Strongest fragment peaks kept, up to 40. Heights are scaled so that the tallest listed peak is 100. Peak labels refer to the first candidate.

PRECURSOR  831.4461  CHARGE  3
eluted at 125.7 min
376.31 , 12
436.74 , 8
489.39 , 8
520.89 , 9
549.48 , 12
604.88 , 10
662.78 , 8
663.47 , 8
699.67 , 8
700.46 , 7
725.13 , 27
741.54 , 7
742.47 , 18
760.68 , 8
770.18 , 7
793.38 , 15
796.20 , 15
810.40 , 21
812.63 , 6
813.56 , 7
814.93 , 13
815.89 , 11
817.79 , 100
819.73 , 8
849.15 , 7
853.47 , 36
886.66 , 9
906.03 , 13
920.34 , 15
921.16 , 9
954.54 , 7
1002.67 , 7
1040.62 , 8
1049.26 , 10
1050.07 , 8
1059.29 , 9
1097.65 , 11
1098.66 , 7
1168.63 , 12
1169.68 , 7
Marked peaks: 376.31 = y(1); 489.39 = y(2); 812.63 = y(4); 1040.62 = y(6); 520.89 = y(6)++; 1097.65 = y(7); 549.48 = y(7)++; 662.78 = y(9)++; 770.18 = y(11)++; 742.47 = b(5); 954.54 = b(7); 1168.63 = b(9); 1002.67 = b(16)++; 1059.29 = b(17)++; 1098.66 = y(7) isotope; 1169.68 = b(9) isotope
Possible peptides: {"(+229.16)-VDINAPDVDVQGP(+15.99)DWHLK(+229.16)": "20%", "(+229.16)-VDINAPDVDVQGPDW(+15.99)HLK(+229.16)": "10%", "(+229.16)-VDINAPDVDVQGPDWH(+15.99)LK(+229.16)": "5%", "anything else": "65%"}
These differ only in where the modification sits.
Neutral mass: 2491.316 Da

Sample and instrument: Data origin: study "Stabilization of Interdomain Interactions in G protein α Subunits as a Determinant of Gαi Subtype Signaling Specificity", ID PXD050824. Sample species: Homo sapiens. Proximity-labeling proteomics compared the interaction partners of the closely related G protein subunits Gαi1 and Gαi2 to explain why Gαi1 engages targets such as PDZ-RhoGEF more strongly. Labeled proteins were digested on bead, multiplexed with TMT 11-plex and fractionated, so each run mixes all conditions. On-bead tryptic digestion of proximity-labeled proteins, TMT 11-plex labeling, high-pH reversed-phase fractionation into eight fractions; nanoLC C18 50 cm, Orbitrap Fusion with multinotch SPS-MS3 quantitation. Proteolysis was carried out with trypsin. Fragmentation by CID; spectra measured on Orbitrap Fusion. The fragment scans are low resolution (about ±0.5 m/z).